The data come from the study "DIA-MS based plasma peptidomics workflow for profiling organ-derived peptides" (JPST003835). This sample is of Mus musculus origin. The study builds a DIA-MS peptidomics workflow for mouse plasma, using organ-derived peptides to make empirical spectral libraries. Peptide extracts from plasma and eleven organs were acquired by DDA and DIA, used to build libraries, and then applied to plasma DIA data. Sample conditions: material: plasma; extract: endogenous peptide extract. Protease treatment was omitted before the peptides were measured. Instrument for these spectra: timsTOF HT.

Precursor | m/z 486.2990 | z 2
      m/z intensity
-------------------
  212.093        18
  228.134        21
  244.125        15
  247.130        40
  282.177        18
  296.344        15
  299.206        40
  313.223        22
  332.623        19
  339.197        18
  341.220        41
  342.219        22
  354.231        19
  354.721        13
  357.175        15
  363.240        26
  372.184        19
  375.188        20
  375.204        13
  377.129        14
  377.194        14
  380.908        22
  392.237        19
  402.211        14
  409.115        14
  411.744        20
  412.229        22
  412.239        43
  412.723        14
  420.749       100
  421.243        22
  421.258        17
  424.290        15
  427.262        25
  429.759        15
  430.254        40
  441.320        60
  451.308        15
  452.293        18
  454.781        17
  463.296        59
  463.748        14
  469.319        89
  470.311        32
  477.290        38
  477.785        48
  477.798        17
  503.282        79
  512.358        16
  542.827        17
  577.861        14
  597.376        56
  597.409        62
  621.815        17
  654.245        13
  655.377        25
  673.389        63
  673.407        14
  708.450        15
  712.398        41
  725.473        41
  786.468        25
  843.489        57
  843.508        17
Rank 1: KGLGIKQDI
Confidence: 99%
Elemental formula: C43H78N12O13 | Calculated mass: 970.5811 Da | Mass error: +2.4 ppm | Cleavages seen: 7 of 8 | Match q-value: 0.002 | Protein: Protein sel-1 homolog 1 (Sel1l, Q9Z2G6) | Taxon: Mus musculus
Peak annotations: 228.13 internal GLG | 247.13 y2 | 282.18 b3-NH3 | 299.21 b3 | 339.20 b4-NH3 | 341.22 internal GLGI | 354.23 b7-H2O²⁺ | 354.72 b7-NH3²⁺ | 357.18 y3-H2O | 363.24 b7²⁺ | 375.19 y3 | 411.74 b8-H2O²⁺ | 412.24 b8-NH3²⁺ | 420.75 b8²⁺ | 441.32 a5 | 451.31 b5-H2O | 452.29 b5-NH3 | 469.32 b5 | 477.29 prec-H2O²⁺ | 477.79 prec-NH3²⁺ | 503.28 y4 | 597.41 b6 | 655.38 y6-H2O | 673.39 y6 | 708.45 b7-NH3 | 725.47 b7 | 786.47 y7 | 843.49 y8